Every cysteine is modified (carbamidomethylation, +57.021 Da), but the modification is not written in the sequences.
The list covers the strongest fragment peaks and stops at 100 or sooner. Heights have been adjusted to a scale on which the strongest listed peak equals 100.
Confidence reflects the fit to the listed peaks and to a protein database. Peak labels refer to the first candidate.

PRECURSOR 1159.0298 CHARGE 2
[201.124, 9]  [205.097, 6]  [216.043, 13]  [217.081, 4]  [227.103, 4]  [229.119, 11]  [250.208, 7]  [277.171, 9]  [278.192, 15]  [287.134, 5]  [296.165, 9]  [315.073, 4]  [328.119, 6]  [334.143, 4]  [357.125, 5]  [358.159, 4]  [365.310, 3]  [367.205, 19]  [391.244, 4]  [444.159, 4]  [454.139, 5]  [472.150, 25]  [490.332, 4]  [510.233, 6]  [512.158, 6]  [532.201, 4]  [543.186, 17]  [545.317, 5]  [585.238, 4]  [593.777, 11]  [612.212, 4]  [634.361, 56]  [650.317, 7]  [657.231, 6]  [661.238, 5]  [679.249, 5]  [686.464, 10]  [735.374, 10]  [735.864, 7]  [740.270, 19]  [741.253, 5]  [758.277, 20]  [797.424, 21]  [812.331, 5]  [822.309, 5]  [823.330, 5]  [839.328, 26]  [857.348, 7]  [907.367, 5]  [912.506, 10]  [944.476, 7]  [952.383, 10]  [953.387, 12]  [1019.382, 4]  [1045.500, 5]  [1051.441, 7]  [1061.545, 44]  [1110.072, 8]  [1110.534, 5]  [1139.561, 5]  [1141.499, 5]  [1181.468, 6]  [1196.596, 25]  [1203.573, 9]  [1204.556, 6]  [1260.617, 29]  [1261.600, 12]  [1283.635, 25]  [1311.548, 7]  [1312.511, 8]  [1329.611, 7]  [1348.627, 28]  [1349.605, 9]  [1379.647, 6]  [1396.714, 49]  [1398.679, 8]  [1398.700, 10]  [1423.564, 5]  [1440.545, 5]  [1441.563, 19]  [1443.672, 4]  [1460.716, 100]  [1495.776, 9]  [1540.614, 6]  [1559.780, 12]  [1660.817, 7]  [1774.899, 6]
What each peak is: 296.165 y2 +DR(+6), 367.205 y3 +A, 634.361 y6 +PGI, 797.424 y7 +Y, 944.476 y8 +M(ox), 1045.500 y9 +T, 1203.573 y11 +GT, 1260.617 y12 +G, 1460.716 y14 +LS, 1559.780 y15 +V, 1660.817 y16 +T, 1774.899 y17 +N, 229.119 b2 +DL, 472.150 b3 +Y(ph), 543.186 b4 +A, 657.231 b5 +N, 758.277 b6 +T, 857.348 b7 +V, 593.777 y11-NH3(2+), 1196.596 y12-CH4SO, 1283.635 y13-CH4SO, 1329.611 y13-H2O, 1396.714 y14-CH4SO, 1443.672 y14-NH3, 454.139 b3-H2O, 740.270 b6-H2O, 741.253 b6-NH3, 839.328 b7-H2O, 953.387 b8-NH3, 201.124 a2, 444.159 a3, 287.134 internal-ANT, 315.073 internal-Y(ph)A, 216.043 imm. Y(ph)
Assignment: DLY(ph)ANTVLSGGTTM(ox)YPGIADR(+6) [0.99]
Modifications: phosphorylation on Y3, oxidation on M14 and a heavy SILAC label on R21
Molecular formula: C90[13C]6H152N25O37PS
Monoisotopic mass: 2316.0441 Da
Precursor error: +0.4 ppm
Matched intensity: 59%

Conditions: Sample organism: Homo sapiens. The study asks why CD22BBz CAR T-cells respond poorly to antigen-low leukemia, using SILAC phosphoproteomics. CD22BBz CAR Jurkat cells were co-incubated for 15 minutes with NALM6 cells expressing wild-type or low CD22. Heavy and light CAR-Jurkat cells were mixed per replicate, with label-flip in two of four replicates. Digested with trypsin. Spectrometer: Q Exactive HF-X. Peaks come from MaxQuant's processed lists, in which most multiply charged fragments are given as 1+.